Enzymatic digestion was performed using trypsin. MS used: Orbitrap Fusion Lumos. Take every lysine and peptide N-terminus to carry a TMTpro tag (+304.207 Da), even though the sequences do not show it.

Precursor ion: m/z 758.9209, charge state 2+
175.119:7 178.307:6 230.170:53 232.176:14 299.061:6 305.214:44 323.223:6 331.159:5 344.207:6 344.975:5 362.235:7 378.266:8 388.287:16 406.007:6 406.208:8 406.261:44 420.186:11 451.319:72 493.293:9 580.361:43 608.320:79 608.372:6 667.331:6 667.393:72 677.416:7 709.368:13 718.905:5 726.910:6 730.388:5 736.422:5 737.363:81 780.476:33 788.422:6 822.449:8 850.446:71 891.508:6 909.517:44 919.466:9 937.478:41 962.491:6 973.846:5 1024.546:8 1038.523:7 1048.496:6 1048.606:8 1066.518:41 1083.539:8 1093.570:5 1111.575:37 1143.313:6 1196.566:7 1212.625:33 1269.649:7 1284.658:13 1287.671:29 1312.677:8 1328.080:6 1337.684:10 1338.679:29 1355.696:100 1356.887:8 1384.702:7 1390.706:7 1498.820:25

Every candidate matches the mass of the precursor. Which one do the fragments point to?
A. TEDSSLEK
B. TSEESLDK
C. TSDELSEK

C, which is TSDELSEK. Matched b and y ions by option: 8 for A, 6 for B and 14 for C.

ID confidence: almost certain
Assigned peaks: {"451.319": "y(1)", "580.361": "y(2)", "667.393": "y(3)", "780.476": "y(4)", "909.517": "y(5)", "1024.546": "y(6)", "1111.575": "y(7)", "406.261": "b(1)", "493.293": "b(2)", "608.320": "b(3)", "737.363": "b(4)", "850.446": "b(5)", "937.478": "b(6)", "1066.518": "b(7)", "891.508": "y(5)-H2O", "1093.570": "y(7)-H2O", "919.466": "b(6)-H2O", "378.266": "a(1)", "709.368": "a(4)", "822.449": "a(5)", "1038.523": "a(7)", "305.214": "intact tag"}